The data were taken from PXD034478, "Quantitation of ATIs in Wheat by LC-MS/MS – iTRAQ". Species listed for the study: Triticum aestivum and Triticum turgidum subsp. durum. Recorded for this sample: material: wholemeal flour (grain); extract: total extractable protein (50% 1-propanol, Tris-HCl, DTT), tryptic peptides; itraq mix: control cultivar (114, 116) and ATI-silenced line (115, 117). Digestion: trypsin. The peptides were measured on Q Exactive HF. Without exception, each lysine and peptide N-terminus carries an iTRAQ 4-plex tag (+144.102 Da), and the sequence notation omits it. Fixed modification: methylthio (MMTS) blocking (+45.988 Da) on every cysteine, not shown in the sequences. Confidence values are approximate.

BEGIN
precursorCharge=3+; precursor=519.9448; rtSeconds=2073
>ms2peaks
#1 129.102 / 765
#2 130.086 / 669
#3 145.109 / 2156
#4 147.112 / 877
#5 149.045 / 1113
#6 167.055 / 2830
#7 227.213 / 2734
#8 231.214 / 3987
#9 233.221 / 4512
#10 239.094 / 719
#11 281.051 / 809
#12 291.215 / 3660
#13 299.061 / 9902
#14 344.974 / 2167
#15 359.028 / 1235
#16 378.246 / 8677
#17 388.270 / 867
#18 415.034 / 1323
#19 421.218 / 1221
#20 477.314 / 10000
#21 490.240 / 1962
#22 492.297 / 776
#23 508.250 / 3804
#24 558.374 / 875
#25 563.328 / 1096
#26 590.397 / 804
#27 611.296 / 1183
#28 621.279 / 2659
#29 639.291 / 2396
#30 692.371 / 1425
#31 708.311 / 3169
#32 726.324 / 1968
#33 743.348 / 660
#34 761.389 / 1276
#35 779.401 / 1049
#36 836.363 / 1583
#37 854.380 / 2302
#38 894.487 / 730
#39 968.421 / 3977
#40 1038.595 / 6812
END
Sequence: FESMSQNIVSK
Match confidence: near certain, 99%
Mass error: +0.9 ppm
Intensity explained: 51%
Bond coverage: 9 of 10
Precursor neutral mass: 1556.813 Da
Residues the ladder does not order: F1-E2
Fragment matches: 145.109 intact tag, 291.215 y1, 378.246 y2, 421.218 b2, 477.314 y3, 490.240 b3-18, 508.250 b3, 590.397 y4, 611.296 a4, 621.279 b4-18, 639.291 b4, 708.311 b5-18, 726.324 b5, 836.363 b6-18, 854.380 b6, 968.421 b7